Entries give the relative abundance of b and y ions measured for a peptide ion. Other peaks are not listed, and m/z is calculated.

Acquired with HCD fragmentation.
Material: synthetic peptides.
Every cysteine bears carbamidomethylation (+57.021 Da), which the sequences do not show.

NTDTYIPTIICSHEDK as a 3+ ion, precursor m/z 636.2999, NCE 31
147.113	12	y1
216.098	36	b2
262.140	8	y2
331.125	2	b3
432.173	3	b4
444.698	3	y7++
501.240	3	y8++
528.241	7	y4
600.290	100	y10++
615.273	14	y5
656.832	20	y11++
708.320	3	b6
738.364	3	y12++
775.304	33	y6
888.388	42	y7
1001.472	18	y8
1102.520	13	y9
1199.573	94	y10
1312.657	3	y11

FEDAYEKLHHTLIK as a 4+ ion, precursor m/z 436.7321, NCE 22
147.113	9	y1
260.197	2	y2
277.118	17	b2
306.197	19	y5++
373.281	3	y3
374.727	2	y6++
392.145	3	b3
424.200	6	b10+++
427.915	6	y10+++
431.269	5	y7++
451.594	13	y11+++
457.882	2	b11+++
463.182	2	b4
474.329	8	y4
489.937	100	y12+++
495.316	7	y8++
495.577	2	b12+++
532.951	45	y13+++
559.838	10	y9++
567.267	7	b9++
611.388	5	y5
626.246	1	b5
641.369	19	y10++
676.888	10	y11++
734.401	3	y12++
742.862	3	b12++

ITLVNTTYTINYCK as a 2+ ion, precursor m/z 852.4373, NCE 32
147.113	7	y1
215.139	95	b2
307.143	57	y2
328.223	30	b3
427.292	9	b4
470.207	39	y3
584.250	98	y4
697.334	36	y5
798.381	59	y6
961.445	61	y7
1062.492	54	y8
1163.540	48	y9
1277.583	100	y10
1376.651	38	y11
1489.736	12	y12

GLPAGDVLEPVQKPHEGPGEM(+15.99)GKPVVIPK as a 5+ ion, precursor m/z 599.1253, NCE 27
147.113	1	y1
171.113	14	b2
244.166	27	y2
268.166	1	b3
326.723	2	y6++
357.250	2	y3
492.799	2	y9++
563.299	2	y16+++
605.998	1	y17+++
610.320	2	b7
634.358	2	y12++
648.684	6	y18+++
652.439	10	y6
662.868	5	y13++
681.707	6	y19+++
714.058	100	y20+++
727.390	2	y14++
757.072	11	y21+++
794.767	7	y22+++
827.789	2	y23+++
844.445	7	y16++
885.139	5	y25+++
908.493	1	y17++
908.818	1	y26+++
949.499	7	b10
972.522	2	y18++
1070.583	2	y20++

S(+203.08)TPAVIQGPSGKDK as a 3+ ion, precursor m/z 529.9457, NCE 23
147.113	1	y1
262.140	2	y2
514.790	1	y10++
598.835	100	y12++
631.341	3	y6
649.359	1	y13++
688.362	11	y7
816.421	5	y8
929.505	10	y9
1028.573	3	y10
1196.663	6	y12

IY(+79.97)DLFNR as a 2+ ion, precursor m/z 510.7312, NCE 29
175.119	7	y1
289.162	12	y2
357.121	25	b2
436.230	29	y3
472.148	34	b3
549.314	28	y4
585.232	7	b4
664.341	76	y5
732.300	1	b5
907.371	100	y6

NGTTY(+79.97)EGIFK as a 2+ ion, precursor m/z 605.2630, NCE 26
147.113	22	y1
172.072	23	b2
273.119	17	b3
294.181	37	y2
407.265	2	y3
464.287	16	y4
469.207	20	y7++
519.731	27	y8++
548.242	7	y9++
593.329	22	y5
836.359	53	y6
916.345	2	b8
937.407	100	y7
1038.454	27	y8
1095.476	12	y9